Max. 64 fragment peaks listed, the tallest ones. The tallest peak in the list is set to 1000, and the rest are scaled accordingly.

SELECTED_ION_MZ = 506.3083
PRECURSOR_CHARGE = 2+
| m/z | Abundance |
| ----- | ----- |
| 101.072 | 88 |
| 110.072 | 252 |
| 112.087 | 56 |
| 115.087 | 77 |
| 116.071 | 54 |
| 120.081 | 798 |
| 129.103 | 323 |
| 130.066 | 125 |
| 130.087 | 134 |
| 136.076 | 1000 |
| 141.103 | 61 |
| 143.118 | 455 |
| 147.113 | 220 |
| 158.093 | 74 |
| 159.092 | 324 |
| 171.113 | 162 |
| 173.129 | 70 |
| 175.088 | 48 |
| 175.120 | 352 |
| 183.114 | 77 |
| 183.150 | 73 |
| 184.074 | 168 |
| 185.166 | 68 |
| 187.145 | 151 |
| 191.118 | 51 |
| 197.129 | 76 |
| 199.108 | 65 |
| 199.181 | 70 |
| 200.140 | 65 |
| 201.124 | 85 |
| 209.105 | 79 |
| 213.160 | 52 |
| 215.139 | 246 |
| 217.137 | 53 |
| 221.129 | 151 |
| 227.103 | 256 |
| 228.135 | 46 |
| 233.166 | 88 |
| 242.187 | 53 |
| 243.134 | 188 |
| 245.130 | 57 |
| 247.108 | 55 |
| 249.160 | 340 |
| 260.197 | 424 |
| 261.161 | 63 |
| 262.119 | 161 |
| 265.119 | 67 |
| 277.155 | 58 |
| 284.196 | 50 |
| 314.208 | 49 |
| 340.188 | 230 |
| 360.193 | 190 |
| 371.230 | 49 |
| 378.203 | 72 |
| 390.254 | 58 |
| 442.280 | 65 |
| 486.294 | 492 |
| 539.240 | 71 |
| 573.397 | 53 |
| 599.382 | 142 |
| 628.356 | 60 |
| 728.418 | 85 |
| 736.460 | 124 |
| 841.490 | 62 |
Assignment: GLLEIPELK (confidence 0.99)
Modified residues: none
Molecular formula: C47H82N10O14
Calculated monoisotopic mass: 1010.6012 Da
Mass error: +0.8 ppm
Matched intensity: 29%
Bond coverage: 6 of 8
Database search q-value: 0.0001
Species: Neurospora crassa
Precursor neutral mass: 1010.602 Da
Residues the ladder does not order: G1-L2, P6-E7
Annotation: y1-H2O 129.103, y1-NH3 130.087, a2 143.118, y1 147.113, b2 171.113, y2-H2O 242.187, y2 260.197, b3 284.196, int. EIP 340.188, y3-H2O 371.230, y4 486.294, y5 599.382, y6 728.418, y7 841.490

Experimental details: The specimen is from Neurospora crassa. Sample details: strain: FGSC 2489; genotype: wild type; medium: Vogel's salts, pre-grown on 2% sucrose; treatment: D-xylose; dose: 2 mM; time: 2 minute. Protease for the digest: trypsin. The spectra were recorded on Q Exactive.